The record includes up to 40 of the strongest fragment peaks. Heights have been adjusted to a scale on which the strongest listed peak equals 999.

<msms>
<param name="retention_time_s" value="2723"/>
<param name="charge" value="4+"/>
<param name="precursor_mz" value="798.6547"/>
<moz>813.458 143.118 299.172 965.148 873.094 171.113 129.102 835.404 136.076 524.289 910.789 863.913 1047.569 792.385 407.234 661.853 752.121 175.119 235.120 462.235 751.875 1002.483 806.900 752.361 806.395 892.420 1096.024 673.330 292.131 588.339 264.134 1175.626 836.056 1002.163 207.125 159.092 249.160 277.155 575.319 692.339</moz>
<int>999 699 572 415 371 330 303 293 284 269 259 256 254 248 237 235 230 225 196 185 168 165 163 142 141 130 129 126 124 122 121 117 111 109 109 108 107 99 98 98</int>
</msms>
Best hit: GLQYLLEKGDYK(+57.02)DSSDFGAPHPQVQSVR [doubtful]; alternatively GLQYLLEK(+57.02)GDYKDSSDFGAPHPQVQSVR [doubtful]; alternatively GLQYLLEKGD(+57.02)YKDSSDFGAPHPQVQSVR [doubtful]; alternatively GLQYLLEKGDYKD(+57.02)SSDFGAPHPQVQSVR [doubtful]
The fragments leave the site open.
Ions assigned, assuming the first: 813.458 (y7), 143.118 (a2), 299.172 (b3), 965.148 (y25(3+)), 873.094 (y23(3+)), 171.113 (b2), 835.404 (y22(3+)), 136.076 (Imm-Y), 524.289 (y9(2+)), 910.789 (y24(3+)), 863.913 (y16(2+)), 1047.569 (y9), 792.385 (y21(3+)), 407.234 (y7(2+)), 661.853 (y12(2+)), 175.119 (y1), 235.120 (internal PH), 462.235 (b4), 806.900 (y15(2+) isotope), 806.395 (y15(2+)), 292.131 (internal QY), 264.134 (internal QY-CO), 1175.626 (y11), 207.125 (internal PH-CO), 249.160 (internal YL-CO), 277.155 (internal YL), 575.319 (b5), 692.339 (y18(3+))

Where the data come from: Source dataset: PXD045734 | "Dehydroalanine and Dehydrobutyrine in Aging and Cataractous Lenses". The sample is from Homo sapiens. Experimental condition: material: lens fiber cells; extract: urea-insoluble fraction; lens region: cortex. Enzyme: trypsin. Spectra were recorded on Q Exactive using HCD fragmentation.